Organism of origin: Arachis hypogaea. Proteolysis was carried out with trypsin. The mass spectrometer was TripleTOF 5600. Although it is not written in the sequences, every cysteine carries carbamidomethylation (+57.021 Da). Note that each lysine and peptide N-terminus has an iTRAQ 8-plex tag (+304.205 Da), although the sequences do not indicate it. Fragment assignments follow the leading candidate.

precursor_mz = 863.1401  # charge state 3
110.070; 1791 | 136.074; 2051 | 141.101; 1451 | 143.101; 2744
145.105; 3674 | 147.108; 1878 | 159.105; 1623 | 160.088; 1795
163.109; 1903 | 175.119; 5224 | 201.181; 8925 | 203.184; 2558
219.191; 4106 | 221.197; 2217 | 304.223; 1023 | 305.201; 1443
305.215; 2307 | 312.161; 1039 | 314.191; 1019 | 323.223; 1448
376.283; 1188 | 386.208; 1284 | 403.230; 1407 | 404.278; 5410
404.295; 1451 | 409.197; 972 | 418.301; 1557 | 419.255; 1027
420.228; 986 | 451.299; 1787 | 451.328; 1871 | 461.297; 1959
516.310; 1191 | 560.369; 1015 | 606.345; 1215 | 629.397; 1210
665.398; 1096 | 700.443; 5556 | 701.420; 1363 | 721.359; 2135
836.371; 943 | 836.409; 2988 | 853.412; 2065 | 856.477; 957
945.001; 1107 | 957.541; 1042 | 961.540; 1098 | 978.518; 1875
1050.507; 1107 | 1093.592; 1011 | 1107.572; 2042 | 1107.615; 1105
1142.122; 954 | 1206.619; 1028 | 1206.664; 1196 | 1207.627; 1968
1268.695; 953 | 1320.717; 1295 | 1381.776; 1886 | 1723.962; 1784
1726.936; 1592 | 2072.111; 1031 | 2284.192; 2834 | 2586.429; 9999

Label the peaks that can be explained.
175.119: y(1) | 403.230: y(3) | 516.310: y(4) | 629.397: y(5) | 700.443: y(6) | 978.518: y(8) | 1107.572: y(9) | 1206.619: y(10) | 404.278: b(1) | 606.345: b(3) | 721.359: b(4) | 836.409: b(5) | 1268.695: b(6) | 1381.776: b(7) | 2072.111: b(13) | 386.208: y(3)-NH3 | 376.283: a(1) | 136.074: Y immonium | 305.215: cleaved tag

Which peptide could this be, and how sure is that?
VSDDDKLVEYDALLLDR
Estimated confidence: 99%
Not ruled out: -

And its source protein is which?
phosphoenolpyruvate carboxylase (Ahy_B02g057774, A0A445ACW6), residues 26 to 42 (other genes whose proteins hold it: 6).